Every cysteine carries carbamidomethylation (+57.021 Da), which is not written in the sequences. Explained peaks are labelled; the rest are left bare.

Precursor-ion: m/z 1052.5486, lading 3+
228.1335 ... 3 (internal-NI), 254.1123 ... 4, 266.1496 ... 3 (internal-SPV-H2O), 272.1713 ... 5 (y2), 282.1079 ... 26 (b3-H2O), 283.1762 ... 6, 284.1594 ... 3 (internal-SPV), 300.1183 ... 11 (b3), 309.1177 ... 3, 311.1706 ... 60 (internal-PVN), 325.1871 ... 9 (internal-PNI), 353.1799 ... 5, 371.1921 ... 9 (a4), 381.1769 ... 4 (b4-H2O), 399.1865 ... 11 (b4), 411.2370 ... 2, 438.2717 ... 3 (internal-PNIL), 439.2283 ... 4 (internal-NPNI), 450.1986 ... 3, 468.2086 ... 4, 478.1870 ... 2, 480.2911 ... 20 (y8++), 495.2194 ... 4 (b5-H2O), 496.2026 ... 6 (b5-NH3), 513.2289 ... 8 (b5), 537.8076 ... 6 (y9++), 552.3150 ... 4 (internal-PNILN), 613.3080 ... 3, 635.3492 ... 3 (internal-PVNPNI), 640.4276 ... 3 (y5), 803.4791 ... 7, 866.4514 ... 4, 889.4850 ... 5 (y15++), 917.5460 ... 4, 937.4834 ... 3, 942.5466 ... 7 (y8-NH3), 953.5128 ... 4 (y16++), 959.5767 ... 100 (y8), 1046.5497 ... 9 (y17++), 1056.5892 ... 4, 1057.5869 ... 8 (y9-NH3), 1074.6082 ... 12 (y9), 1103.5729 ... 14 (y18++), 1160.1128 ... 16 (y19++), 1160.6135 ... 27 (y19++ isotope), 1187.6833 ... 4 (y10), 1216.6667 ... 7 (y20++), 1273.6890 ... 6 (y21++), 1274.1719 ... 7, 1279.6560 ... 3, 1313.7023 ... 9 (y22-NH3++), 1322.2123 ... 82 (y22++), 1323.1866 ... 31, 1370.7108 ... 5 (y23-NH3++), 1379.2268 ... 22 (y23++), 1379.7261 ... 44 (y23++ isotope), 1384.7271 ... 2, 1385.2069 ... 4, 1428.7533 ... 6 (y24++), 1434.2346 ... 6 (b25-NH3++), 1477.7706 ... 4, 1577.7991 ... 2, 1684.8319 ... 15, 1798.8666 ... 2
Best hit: DSPVNPNILNWQALNYEIN[Deamidated]GYVVIRPR [99%]
Modified residues: deamidation on N19
Formula: C143H219N39O42
Intensity explained: 83%
Backbone bonds with an ion: 15 of 26
Precursor neutral mass: 3154.624 Da

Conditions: The protease here was trypsin. The instrument used was Q Exactive Plus.